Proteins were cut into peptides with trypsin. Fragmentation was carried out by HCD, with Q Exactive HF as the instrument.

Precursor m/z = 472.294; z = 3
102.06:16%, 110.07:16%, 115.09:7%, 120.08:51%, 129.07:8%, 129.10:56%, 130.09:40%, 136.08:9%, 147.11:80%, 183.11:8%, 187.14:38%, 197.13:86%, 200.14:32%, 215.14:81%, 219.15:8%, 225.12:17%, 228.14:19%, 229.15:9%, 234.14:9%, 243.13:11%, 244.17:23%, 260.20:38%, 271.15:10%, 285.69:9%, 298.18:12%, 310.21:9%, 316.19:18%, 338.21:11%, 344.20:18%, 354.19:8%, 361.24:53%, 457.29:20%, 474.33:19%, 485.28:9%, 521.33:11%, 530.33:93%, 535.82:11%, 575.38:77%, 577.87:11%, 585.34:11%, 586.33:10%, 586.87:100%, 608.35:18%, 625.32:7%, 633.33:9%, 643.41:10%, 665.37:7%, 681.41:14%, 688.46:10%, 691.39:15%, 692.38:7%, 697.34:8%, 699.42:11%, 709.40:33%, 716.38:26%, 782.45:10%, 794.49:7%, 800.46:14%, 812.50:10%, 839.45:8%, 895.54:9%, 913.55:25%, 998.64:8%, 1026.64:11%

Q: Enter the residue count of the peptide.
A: Number of residues: 12.

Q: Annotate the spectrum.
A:
147.11 y(1)
260.20 y(2)
361.24 y(3)
474.33 y(4)
575.38 y(5)
688.46 y(6)
530.33 y(9)++
586.87 y(10)++
643.41 y(11)++
243.13 b(2)
129.10 y(1)-H2O
130.09 y(1)-NH3
521.33 y(9)-H2O++
577.87 y(10)-H2O++
225.12 b(2)-H2O
338.21 b(3)-H2O
608.35 b(5)-H2O
709.40 b(6)-H2O
102.06 a(1)
215.14 a(2)
200.14 int LN-CO
228.14 int LN
271.15 int NR
298.18 int TIT-H2O
316.19 int TIT
485.28 int LNRT

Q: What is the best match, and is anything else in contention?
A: ELLNRTITITLK [99%]

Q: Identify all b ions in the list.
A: b2.

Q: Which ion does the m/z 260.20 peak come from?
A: You are looking at y(2) at m/z 260.20, which corresponds to the last 2 residues (LK), charge 1+.

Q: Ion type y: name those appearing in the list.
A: y1, y2, y3, y4, y5, y6, y9, y10 and y11.